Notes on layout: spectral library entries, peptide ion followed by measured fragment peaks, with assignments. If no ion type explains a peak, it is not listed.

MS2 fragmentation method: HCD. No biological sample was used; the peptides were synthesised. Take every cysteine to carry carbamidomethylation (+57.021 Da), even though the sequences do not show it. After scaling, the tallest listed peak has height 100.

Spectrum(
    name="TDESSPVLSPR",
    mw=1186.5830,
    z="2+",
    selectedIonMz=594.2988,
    msms=[(169.133,3,"int. PV-CO"),(175.119,3,"y1+"),(189.087,18,"a2+"),(197.129,3,"int. PV"),(199.071,6,"b2-H2O+"),(217.082,52,"b2+"),(245.077,9,"int. DE"),(255.145,3,"y2-NH3+"),(272.172,10,"y2+"),(286.103,4,"int. ESS-H2O"),(304.114,2,"int. ESS"),(310.213,1,"int. PVL"),(314.098,3,"int. DES-H2O"),(318.130,2,"a3+"),(328.114,6,"b3-H2O+"),(332.109,3,"int. DES"),(334.708,12,"y6++"),(342.175,2,"y3-NH3+"),(346.124,16,"b3+"),(359.204,22,"y3+"),(369.217,2,"y7-H2O++"),(378.224,2,"y7++"),(397.244,2,"int. SPVL"),(415.145,5,"b4-H2O+"),(433.157,4,"b4+"),(472.288,15,"y4+"),(502.178,4,"b5-H2O+"),(520.187,2,"b5+"),(571.357,6,"y5+"),(585.294,1,"p-H2O++"),(650.401,1,"y6-H2O+"),(651.386,2,"y6-NH3+"),(668.409,100,"y6+"),(755.441,31,"y7+"),(824.460,2,"y8-H2O+"),(842.473,40,"y8+"),(953.507,3,"y9-H2O+"),(971.516,23,"y9+"),(1086.544,3,"y10+")]
)
ID confidence: 99%

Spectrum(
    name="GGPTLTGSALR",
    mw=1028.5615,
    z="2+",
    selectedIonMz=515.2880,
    msms=[(171.113,9,"int. PT-CO"),(175.119,5,"y1+"),(181.097,7,"int. PT-H2O"),(199.108,9,"int. PT"),(212.103,4,"b3+"),(215.139,1,"int. TL"),(238.118,5,"int. GPT-H2O"),(256.129,2,"int. GPT"),(271.176,1,"y2-NH3+"),(285.156,3,"a4+"),(288.203,2,"y2+"),(294.181,3,"int. PTL-H2O"),(295.140,17,"b4-H2O+"),(312.193,1,"int. PTL"),(313.151,8,"b4+"),(359.242,2,"y3+"),(398.240,6,"a5+"),(400.735,4,"y8-H2O++"),(408.224,17,"b5-H2O+"),(413.240,1,"int. PTLT"),(426.234,4,"b5+"),(446.274,4,"y4+"),(449.261,9,"y9-H2O++"),(458.266,22,"y9++"),(477.773,2,"y10-H2O++"),(499.289,1,"a6+"),(503.294,38,"y5+"),(506.283,9,"p-H2O++"),(509.272,5,"b6-H2O+"),(527.283,2,"b6+"),(586.330,3,"y6-H2O+"),(587.317,2,"y6-NH3+"),(604.341,100,"y6+"),(699.415,4,"y7-H2O+"),(717.425,40,"y7+"),(800.462,3,"y8-H2O+"),(818.473,18,"y8+"),(915.521,2,"y9+")]
)
ID confidence: 99%

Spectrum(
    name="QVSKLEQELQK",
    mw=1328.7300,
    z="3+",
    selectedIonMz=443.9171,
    msms=[(102.055,9,"E immonium"),(129.102,100,"y1-H2O+"),(130.086,25,"y1-NH3+"),(147.113,38,"y1+"),(200.139,17,"a2+"),(210.123,9,"b2-H2O+"),(211.106,10,"b2-NH3+"),(257.162,10,"y2-H2O+"),(258.145,21,"y2-NH3+"),(275.171,12,"y2+"),(388.257,13,"y3+"),(426.240,12,"b4-NH3+"),(437.913,34,"p-H2O+++"),(462.742,9,"b8-H2O++"),(508.294,10,"y8++"),(517.299,14,"y4+"),(519.288,12,"b9-H2O++"),(539.320,16,"b5-NH3+"),(543.300,12,"y9-NH3++"),(551.809,19,"y9++"),(628.332,15,"y5-NH3+"),(645.357,15,"y5+"),(668.360,9,"b6-NH3+"),(757.380,9,"y6-NH3+"),(774.400,19,"y6+"),(887.479,20,"y7+")]
)
ID confidence: 99%